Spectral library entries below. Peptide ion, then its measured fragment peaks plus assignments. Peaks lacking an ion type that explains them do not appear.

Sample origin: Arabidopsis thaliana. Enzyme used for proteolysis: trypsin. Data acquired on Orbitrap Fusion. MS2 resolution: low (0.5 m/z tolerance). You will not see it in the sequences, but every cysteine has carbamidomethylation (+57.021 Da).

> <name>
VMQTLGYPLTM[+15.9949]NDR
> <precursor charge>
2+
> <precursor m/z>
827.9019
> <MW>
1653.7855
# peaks
862.45 <100> <y7> / 1082.46 <80> <y9> / 1083.54 <56> <y9 isotope> / 863.42 <34> <y7 isotope> / 1296.65 <23> <y11> / 1025.49 <22> <y8>
203.18 <17> <a2> / 231.03 <17> <b2> / 175.07 <14> <y1> / 1195.59 <14> <y10> / 359.13 <13> <b3> / 1196.70 <12> <y10 isotope>
545.30 <12> <a5> / 442.20 <12> <b4-H2O> / 765.43 <12> <y6> / 1297.65 <11> <y11 isotope>
Match confidence: 99%

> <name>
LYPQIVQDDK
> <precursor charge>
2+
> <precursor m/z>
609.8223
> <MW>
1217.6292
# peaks
471.89 <100> <y8++> / 942.47 <98> <y8> / 717.44 <67> <y6> / 249.07 <45> <a2> / 943.49 <44> <y8 isotope> / 136.13 <39> <Y immonium>
604.36 <33> <y5> / 262.01 <27> <y2> / 718.39 <25> <y6 isotope> / 845.49 <25> <y7> / 505.25 <21> <y4> / 147.06 <15> <y1>
129.10 <14> <y1-H2O> / 846.61 <13> <y7 isotope> / 488.26 <12> <y4-NH3> / 377.15 <10> <y3> / 506.27 <9> <y4 isotope> / 605.26 <9> <y5 isotope>
502.18 <8> <b4>
Match confidence: 99%

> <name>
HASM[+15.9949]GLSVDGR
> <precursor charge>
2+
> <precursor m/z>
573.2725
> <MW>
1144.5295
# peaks
209.10 <100> <b2> / 232.14 <94> <y2> / 937.46 <90> <y9> / 703.37 <49> <y7> / 1008.61 <40> <y10> / 564.37 <38> <precursor-H2O++>
181.08 <33> <a2> / 850.53 <29> <y8> / 938.60 <22> <y9 isotope> / 175.17 <22> <y1> / 914.44 <21> <b9> / 1009.65 <19> <y10 isotope>
915.49 <14> <b9 isotope> / 851.43 <13> <y8 isotope> / 533.32 <13> <y5> / 896.42 <12> <b9-H2O> / 330.16 <11> <y3-NH3>
Match confidence: 99%

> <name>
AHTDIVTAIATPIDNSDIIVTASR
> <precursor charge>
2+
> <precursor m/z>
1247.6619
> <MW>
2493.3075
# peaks
1400.82 <100> <y13> / 538.20 <96> <b5> / 1075.56 <77> <y10> / 1401.79 <75> <y13 isotope> / 922.52 <58> <b9> / 720.38 <55> <b7-H2O>
809.46 <54> <b8> / 1685.79 <50> <y16> / 993.31 <45> <b10> / 425.17 <41> <b4> / 1572.94 <40> <y15> / 1143.47 <37> <y22++>
209.17 <34> <b2> / 738.26 <33> <b7> / 539.36 <32> <b5 isotope> / 310.22 <32> <b3> / 637.44 <29> <b6> / 1094.74 <29> <b11>
1501.86 <28> <y14> / 710.60 <28> <b14++ or a7> / 1238.83 <24> <precursor-H2O++>
Match confidence: 99%

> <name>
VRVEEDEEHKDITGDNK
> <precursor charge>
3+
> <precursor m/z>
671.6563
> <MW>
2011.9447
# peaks
877.11 <100> <b15++> / 986.43 <76> <b8> / 626.36 <60> <b10++> / 684.07 <54> <b11++> / 857.40 <46> <b7> / 728.32 <42> <b6>
261.07 <37> <y2> / 987.51 <32> <b8 isotope> / 762.35 <32> <y7> / 578.94 <25> <y10++> / 1123.47 <25> <b9> / 890.46 <24> <y8>
665.69 <23> <precursor-H2O+++> / 146.98 <18> <y1> / 674.91 <17> <b11-H2O++> / 514.26 <17> <y9++> / 791.06 <17> <b13++> / 729.44 <16> <b6 isotope>
1124.52 <16> <b9 isotope> / 740.67 <13> <b12++> / 891.44 <13> <y8 isotope> / 647.45 <12> <y6> / 244.10 <11> <y2-NH3> / 562.24 <11> <b9++>
484.21 <11> <b4> / 819.40 <10> <b14++>
Match confidence: 99%

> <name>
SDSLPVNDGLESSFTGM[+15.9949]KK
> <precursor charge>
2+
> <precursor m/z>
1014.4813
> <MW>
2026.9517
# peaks
813.79 <100> <y15++> / 884.34 <84> <y8-NH3> / 901.36 <36> <y8> / 814.42 <35> <y7> / 272.07 <28> <b3-H2O> / 385.15 <27> <b4-H2O>
290.17 <24> <b3> / 1301.53 <23> <b13> / 715.44 <22> <y13++> / 1030.56 <21> <y9> / 1429.70 <20> <y13> / 1625.92 <20> <y15>
1200.59 <19> <y11> / 203.06 <17> <b2> / 1201.64 <17> <y11 isotope> / 902.45 <17> <y8 isotope> / 580.17 <17> <y5> / 600.85 <14> <y11++>
Match confidence: 99%